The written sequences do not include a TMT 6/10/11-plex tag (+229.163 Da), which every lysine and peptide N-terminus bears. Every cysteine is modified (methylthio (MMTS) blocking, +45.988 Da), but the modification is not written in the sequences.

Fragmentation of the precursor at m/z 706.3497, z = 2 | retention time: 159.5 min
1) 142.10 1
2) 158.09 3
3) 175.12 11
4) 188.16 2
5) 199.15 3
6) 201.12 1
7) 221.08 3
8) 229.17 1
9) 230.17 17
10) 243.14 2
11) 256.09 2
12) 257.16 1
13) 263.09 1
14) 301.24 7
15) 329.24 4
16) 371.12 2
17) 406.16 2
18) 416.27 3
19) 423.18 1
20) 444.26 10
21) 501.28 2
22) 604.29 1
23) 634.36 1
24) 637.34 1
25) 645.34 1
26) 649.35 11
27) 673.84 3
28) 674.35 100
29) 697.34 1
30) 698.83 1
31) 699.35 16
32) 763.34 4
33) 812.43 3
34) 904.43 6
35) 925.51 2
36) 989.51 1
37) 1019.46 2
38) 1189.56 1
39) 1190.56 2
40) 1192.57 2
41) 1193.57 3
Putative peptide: VDGM(+15.99)DILCVR
P(correct): 99%
Could also be: n/a
Modified residues: oxidation on M4
Monoisotopic mass: 1410.6872 Da
Precursor error: -1.7 ppm
Bond coverage: 6 of 9
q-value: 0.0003
Peak identities:
1) 142.10 1 (?)
2) 158.09 3 (y1-NH3)
3) 175.12 11 (y1)
4) 188.16 2 (?)
5) 199.15 3 (?)
6) 201.12 1 (?)
7) 221.08 3 (?)
8) 229.17 1 (?)
9) 230.17 17 (intact tag)
10) 243.14 2 (?)
11) 256.09 2 (?)
12) 257.16 1 (y2-NH3)
13) 263.09 1 (?)
14) 301.24 7 (a1)
15) 329.24 4 (b1)
16) 371.12 2 (?)
17) 406.16 2 (y3-NH3)
18) 416.27 3 (a2)
19) 423.18 1 (y3)
20) 444.26 10 (b2)
21) 501.28 2 (b3)
22) 604.29 1 (?)
23) 634.36 1 (?)
24) 637.34 1 (?)
25) 645.34 1 (?)
26) 649.35 11 (y5)
27) 673.84 3 (?)
28) 674.35 100 (p-CH4SO++)
29) 697.34 1 (p-H2O++)
30) 698.83 1 (?)
31) 699.35 16 (b5-CH4SO)
32) 763.34 4 (b5)
33) 812.43 3 (b6-CH4SO)
34) 904.43 6 (y8-CH4SO)
35) 925.51 2 (b7-CH4SO)
36) 989.51 1 (b7)
37) 1019.46 2 (y9-CH4SO)
38) 1189.56 1 (?)
39) 1190.56 2 (?)
40) 1192.57 2 (?)
41) 1193.57 3 (?)

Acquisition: Species listed for the study: Mus musculus and Rattus norvegicus. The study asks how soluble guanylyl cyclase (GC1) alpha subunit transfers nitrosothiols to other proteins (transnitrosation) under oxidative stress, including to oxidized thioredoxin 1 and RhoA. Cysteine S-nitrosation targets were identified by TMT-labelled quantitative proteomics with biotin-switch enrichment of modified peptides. Proteolysis was carried out with trypsin. Instrument of acquisition: Q Exactive HF.